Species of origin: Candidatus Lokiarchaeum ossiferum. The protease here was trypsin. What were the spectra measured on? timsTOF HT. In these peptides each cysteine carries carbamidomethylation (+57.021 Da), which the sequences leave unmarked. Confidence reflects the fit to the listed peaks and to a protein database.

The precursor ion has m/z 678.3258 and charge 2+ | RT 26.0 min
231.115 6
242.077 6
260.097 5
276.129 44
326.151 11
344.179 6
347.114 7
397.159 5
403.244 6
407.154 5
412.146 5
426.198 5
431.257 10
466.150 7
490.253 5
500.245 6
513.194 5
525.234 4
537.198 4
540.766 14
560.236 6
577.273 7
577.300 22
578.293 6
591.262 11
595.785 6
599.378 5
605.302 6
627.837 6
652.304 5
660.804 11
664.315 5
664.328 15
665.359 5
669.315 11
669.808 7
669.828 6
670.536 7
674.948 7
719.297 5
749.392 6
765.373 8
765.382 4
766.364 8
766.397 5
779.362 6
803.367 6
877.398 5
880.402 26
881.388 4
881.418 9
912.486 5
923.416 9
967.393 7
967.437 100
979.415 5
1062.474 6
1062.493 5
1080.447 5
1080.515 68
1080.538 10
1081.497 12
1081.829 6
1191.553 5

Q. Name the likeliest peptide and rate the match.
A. FQISDTSSAQSGK (confidence 99%)

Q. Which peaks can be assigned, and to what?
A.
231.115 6 n/a
242.077 6 n/a
260.097 5 n/a
276.129 44 n/a
326.151 11 n/a
344.179 6 n/a
347.114 7 n/a
397.159 5 n/a
403.244 6 n/a
407.154 5 n/a
412.146 5 n/a
426.198 5 n/a
431.257 10 n/a
466.150 7 n/a
490.253 5 y5
500.245 6 n/a
513.194 5 n/a
525.234 4 n/a
537.198 4 n/a
540.766 14 y11^2
560.236 6 n/a
577.273 7 n/a
577.300 22 y6
578.293 6 n/a
591.262 11 n/a
595.785 6 y12-18^2
599.378 5 n/a
605.302 6 n/a
627.837 6 n/a
652.304 5 n/a
660.804 11 n/a
664.315 5 n/a
664.328 15 y7
665.359 5 n/a
669.315 11 p-18^2
669.808 7 p-17^2
669.828 6 n/a
670.536 7 n/a
674.948 7 n/a
719.297 5 n/a
749.392 6 n/a
765.373 8 y8
765.382 4 n/a
766.364 8 n/a
766.397 5 n/a
779.362 6 b7
803.367 6 n/a
877.398 5 n/a
880.402 26 y9
881.388 4 n/a
881.418 9 n/a
912.486 5 n/a
923.416 9 n/a
967.393 7 n/a
967.437 100 y10
979.415 5 n/a
1062.474 6 n/a
1062.493 5 y11-18
1080.447 5 n/a
1080.515 68 y11
1080.538 10 n/a
1081.497 12 n/a
1081.829 6 n/a
1191.553 5 y12-17

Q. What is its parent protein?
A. Carboxypeptidase regulatory-like domain-containing protein (NEF87_001536, A0ABY6HP01), residues 658 to 670.

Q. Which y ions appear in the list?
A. y5, y6, y7, y8, y9, y10 and y11.